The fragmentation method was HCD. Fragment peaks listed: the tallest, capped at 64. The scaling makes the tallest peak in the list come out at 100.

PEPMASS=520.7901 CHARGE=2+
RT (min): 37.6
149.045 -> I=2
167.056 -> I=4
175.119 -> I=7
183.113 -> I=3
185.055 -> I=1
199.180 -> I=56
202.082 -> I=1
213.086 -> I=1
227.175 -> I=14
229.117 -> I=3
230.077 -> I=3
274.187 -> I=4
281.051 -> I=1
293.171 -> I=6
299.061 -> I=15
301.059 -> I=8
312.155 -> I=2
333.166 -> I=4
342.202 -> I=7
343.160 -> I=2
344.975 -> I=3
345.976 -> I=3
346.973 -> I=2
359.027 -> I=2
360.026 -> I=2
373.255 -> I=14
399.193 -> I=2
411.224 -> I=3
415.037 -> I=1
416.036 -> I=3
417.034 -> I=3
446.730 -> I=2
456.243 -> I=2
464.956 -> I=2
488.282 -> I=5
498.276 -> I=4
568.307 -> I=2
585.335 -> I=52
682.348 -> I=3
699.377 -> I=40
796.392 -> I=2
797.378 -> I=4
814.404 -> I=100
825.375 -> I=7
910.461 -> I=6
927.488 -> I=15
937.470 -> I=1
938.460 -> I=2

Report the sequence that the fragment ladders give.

The precursor at m/z 520.7901 with charge 2+ has a neutral mass of 1039.566 Da.

With water plus a proton (19.018) as the starting point, the y ladder from the C-terminus reads:
y1 175.119: +156.101 = R
y2 274.187: +99.068 = V
y3 373.255: +99.068 = V
y4 488.282: +115.027 = D
y5 585.335: +97.053 = P
y6 699.377: +114.042 = N
y7 814.404: +115.027 = D
y8 927.488: +113.084 = L/I
From: last y ion; to: whole peptide (MH+); difference: 113.08 = L/I

b ions, from the N-terminus, starting at a proton (1.007):
b2 227.175: +226.168 = possibly L/I + L/I
b3 342.202: +115.027 = D
b4 456.243: +114.041 = N

Matched to LLDNPDVVR, 1039.566 Da calc. These steps cannot tell L from I.

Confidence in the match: almost certain
Matched peaks: y1 at 175.12, a2 at 199.18, int. DN-CO at 202.08, int. PD at 213.09, b2 at 227.18, int. LD at 229.12, int. DN at 230.08, y2 at 274.19, y5^2+ at 293.17, int. PDV at 312.16, b3 at 342.20, int. LDN at 343.16, y3 at 373.26, y7-NH3^2+ at 399.19, int. PDVV at 411.22, b4 at 456.24, y4 at 488.28, y5-NH3 at 568.31, y5 at 585.34, y6-NH3 at 682.35, y6 at 699.38, y7-H2O at 796.39, y7-NH3 at 797.38, y7 at 814.40, y8-NH3 at 910.46, y8 at 927.49